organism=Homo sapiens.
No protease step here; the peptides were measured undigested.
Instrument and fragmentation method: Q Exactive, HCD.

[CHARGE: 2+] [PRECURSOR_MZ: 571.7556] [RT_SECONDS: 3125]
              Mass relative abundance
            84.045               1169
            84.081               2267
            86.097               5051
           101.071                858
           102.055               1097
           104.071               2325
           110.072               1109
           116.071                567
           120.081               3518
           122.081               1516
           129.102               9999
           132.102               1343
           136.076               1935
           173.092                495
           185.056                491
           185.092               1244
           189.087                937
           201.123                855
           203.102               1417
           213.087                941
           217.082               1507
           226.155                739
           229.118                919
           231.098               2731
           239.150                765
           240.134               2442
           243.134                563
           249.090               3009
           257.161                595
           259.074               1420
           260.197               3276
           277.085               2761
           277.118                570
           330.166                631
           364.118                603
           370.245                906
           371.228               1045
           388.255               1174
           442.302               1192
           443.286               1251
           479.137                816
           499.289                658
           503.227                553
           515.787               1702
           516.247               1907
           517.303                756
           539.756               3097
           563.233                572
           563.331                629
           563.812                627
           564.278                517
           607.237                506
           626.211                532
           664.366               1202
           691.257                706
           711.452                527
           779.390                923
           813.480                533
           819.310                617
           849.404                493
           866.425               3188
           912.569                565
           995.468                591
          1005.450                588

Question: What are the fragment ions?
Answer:
  132.10 y1+ +L
  260.20 y2+ +K
  388.26 y3+ +Q
  517.30 y4+ +E
  664.37 y5+ +F
  779.39 y6+ +D
  866.43 y7+ +S
  995.47 y8+ +E
  277.09 b2+ +M[+15.9949]E
  364.12 b3+ +S
  626.21 b5+ +DF
  370.25 y3-H2O+
  371.23 y3-NH3+
  499.29 y4-H2O+
  849.40 y7-NH3+
  213.09 b2-CH4SO+
  259.07 b2-H2O+
  691.26 b6-CH4SO+
  819.31 b7-CH4SO+
  249.09 a2+
  539.76 prec-CH4SO++
  84.05 E-H2O immonium
  84.08 K-NH3 immonium
  86.10 L/I immonium
  101.07 Q immonium
  102.06 E immonium
  120.08 F immonium

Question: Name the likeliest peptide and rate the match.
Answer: M[+15.9949]ESDFEQKL [high]

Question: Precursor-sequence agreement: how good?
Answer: That is an error of +0.4 ppm, since the calculated m/z is 571.7553.